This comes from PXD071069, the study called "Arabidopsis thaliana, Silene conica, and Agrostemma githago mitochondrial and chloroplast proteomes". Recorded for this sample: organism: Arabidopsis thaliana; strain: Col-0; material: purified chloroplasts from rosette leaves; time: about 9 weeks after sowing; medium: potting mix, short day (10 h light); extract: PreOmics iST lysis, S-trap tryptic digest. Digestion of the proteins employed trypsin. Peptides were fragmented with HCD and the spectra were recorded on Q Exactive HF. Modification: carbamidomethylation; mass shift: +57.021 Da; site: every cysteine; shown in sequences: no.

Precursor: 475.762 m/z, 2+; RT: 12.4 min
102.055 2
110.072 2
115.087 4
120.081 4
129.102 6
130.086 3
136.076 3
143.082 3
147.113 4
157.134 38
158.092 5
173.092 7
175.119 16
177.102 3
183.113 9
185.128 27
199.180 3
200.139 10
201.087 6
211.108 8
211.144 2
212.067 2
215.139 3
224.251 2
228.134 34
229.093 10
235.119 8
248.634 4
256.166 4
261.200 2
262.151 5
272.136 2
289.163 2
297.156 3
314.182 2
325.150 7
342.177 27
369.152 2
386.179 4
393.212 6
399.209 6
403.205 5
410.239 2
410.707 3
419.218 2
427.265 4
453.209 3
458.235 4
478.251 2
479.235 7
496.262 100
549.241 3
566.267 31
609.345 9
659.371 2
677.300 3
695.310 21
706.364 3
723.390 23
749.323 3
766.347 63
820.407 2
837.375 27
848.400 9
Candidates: {"LNNIPHSR": "very high, 99%"}
Mods: none | Calculated monoisotopic mass: 949.5094 Da | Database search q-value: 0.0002 | Observed mass: 949.509 Da
Peak labels: {"imm H": 110.072, "y1-NH3": 158.092, "y1": 175.119, "a2": 200.139, "b2-NH3": 211.108, "int IP": 211.144, "b2": 228.134, "int NN": 229.093, "int PH": 235.119, "y4++": 248.634, "y2": 262.151, "a3": 314.182, "b3-NH3": 325.150, "b3": 342.177, "y3": 399.209, "y7-NH3++": 410.707, "y7++": 419.218, "y4-H2O": 478.251, "y4-NH3": 479.235, "y4": 496.262, "y5": 609.345, "y6-NH3": 706.364, "y6": 723.390, "y7-NH3": 820.407}